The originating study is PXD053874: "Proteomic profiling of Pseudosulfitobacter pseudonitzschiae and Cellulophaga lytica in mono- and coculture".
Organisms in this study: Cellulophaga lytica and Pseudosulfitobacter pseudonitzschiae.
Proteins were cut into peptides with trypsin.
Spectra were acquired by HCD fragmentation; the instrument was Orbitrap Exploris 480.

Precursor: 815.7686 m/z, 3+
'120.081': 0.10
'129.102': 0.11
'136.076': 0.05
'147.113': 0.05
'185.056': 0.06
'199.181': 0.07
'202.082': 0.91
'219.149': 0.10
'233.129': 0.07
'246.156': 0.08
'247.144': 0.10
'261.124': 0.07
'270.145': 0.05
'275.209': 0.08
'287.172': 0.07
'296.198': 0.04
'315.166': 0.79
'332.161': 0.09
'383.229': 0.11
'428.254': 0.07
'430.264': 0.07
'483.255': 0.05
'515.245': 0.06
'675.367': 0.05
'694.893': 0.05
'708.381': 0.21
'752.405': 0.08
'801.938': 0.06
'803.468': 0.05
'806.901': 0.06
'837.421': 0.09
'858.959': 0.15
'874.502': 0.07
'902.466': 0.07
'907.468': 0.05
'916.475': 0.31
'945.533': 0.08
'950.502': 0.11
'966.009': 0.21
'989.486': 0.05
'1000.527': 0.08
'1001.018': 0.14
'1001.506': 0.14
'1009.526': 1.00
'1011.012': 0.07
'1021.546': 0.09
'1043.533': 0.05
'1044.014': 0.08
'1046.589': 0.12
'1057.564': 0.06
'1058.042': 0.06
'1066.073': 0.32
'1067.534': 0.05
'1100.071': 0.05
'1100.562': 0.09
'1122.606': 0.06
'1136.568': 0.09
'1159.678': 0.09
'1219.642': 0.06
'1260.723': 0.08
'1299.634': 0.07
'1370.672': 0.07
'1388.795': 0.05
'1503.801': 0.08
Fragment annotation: 147.113 is y1; 275.209 is y2; 675.367 is y6; 803.468 is y7; 874.502 is y8; 945.533 is y9; 1046.589 is y10; 1159.678 is y11; 1260.723 is y12; 1388.795 is y13; 694.893 is y13^2; 1503.801 is y14; 752.405 is y14^2; 801.938 is y15^2; 858.959 is y16^2; 916.475 is y17^2; 966.009 is y18^2; 1009.526 is y19^2; 1066.073 is y20^2; 1122.606 is y21^2; 202.082 is b2; 315.166 is b3; 428.254 is b4; 950.502 is b18^2; 129.102 is y1-18; 907.468 is y17-18^2; 1000.527 is y19-18^2; 1001.018 is y19-17^2; 1057.564 is y20-17^2; 185.056 is b2-17; 287.172 is a3
Assignment: SNLISVDNVDQTLTAAKEAAEKK (0.99)
Error: +3.3 ppm | Bond coverage: 19 of 22 | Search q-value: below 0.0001 | Source protein: UspA domain-containing protein (Celly_3057, F0RDD2) | Location: 47-69 | Order not fixed by the main ion series: S1-N2, A19-E21